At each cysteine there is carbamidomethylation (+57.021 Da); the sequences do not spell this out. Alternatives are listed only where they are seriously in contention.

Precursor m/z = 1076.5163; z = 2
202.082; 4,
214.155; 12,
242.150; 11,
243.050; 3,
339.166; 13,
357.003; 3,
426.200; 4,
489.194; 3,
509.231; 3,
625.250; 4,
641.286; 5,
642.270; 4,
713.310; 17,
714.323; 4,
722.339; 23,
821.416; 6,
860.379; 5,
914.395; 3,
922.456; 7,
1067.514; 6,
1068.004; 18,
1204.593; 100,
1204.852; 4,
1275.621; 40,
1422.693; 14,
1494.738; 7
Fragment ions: 722.34 y7, 821.42 y8 +V, 922.46 y9 +T, 1204.59 y12 +PNA, 1275.62 y13 +A, 1422.69 y14 +F, 242.15 b2 +QL, 339.17 b3-NH3, 426.20 b4-NH3, 641.29 b6-H2O, 642.27 b6-NH3, 713.31 b7-NH3, 860.38 b8-NH3, 214.16 a2, 1067.51 parent-H2O++, 1068.00 parent-NH3++, 202.08 internal NS
Putative IDs:
1) QLNSTDAFAPNATVGTNSTSR | 90%
Modifications: none
Error: -0.6 ppm
Cleavages seen: 7 of 20
Measured neutral mass: 2151.018 Da

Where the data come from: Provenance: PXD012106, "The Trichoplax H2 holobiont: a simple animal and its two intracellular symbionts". Source species: Trichoplax sp. H2. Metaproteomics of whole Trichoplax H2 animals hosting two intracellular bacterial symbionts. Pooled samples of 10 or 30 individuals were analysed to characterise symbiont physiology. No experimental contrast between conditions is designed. Experimental condition: material: whole animals. enzyme=trypsin. Tandem mass spectra were obtained on Q Exactive by means of HCD fragmentation.